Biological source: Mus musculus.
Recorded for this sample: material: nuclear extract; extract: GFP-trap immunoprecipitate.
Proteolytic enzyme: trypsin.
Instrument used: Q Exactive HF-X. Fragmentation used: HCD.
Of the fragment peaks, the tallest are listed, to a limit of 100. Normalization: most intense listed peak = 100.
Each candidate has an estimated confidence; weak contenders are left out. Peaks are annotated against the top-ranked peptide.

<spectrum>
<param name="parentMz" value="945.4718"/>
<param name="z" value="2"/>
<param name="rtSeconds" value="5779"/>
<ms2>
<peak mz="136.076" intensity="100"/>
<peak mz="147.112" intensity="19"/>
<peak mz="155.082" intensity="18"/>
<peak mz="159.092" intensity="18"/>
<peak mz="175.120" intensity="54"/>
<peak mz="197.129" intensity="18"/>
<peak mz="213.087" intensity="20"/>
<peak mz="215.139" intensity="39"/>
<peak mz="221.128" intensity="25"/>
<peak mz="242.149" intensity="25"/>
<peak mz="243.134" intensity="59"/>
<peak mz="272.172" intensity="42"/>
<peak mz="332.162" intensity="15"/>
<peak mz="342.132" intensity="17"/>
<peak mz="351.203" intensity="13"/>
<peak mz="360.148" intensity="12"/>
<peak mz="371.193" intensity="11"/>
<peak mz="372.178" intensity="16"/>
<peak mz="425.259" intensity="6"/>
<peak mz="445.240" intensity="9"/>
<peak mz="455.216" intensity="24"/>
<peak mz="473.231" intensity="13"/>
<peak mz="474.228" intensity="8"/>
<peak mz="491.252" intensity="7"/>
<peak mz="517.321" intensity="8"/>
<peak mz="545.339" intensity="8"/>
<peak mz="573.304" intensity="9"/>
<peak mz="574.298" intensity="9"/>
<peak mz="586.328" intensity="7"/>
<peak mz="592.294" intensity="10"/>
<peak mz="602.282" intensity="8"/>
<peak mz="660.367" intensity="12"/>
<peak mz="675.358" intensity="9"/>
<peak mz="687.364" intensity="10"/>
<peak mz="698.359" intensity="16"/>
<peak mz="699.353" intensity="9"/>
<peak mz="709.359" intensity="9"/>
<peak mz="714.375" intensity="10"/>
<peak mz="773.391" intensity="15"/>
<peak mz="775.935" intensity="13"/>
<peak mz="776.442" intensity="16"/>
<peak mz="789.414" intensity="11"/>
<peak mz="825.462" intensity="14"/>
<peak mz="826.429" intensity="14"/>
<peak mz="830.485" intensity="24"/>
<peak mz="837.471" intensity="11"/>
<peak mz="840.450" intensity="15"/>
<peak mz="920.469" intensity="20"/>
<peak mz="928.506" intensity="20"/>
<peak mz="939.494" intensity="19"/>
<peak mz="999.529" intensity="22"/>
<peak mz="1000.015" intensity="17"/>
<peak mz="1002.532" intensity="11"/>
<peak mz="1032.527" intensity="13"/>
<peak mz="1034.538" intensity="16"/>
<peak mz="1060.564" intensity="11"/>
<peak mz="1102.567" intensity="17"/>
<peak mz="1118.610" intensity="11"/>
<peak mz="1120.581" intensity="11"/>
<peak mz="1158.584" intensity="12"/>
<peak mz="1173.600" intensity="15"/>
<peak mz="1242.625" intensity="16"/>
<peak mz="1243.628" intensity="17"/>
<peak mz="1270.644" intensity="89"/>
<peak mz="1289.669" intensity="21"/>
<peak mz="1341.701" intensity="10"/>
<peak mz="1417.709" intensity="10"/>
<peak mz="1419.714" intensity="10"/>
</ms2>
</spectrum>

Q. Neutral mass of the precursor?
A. Evaluating 2 × (m/z − 1.00728) gives 1888.929 Da.

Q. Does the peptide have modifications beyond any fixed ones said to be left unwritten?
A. No, none.

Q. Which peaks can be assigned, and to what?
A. 136.076: Y immonium | 1270.644: y11 | 243.134: b2 | 215.139: a2 | 455.216: b4-H2O | 939.494: y8 | 147.112: y1 | 1102.567: y9 | 372.178: b3 | 698.359: y6 | 332.162: int(PAY) | 1173.600: y10 | 473.231: b4 | 351.203: y3 | 371.193: int(LQE) | 1417.709: y12 | 709.359: y12(2+) | 573.304: int(PAYLQ) | 602.282: b5-H2O

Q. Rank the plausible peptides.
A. LEETFPAYLQEAFFGK 99%

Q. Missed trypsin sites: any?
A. Count: 0.

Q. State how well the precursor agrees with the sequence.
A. Calc. m/z 945.4696, error +2.3 ppm.

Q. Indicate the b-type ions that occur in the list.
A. b2, b3 and b4.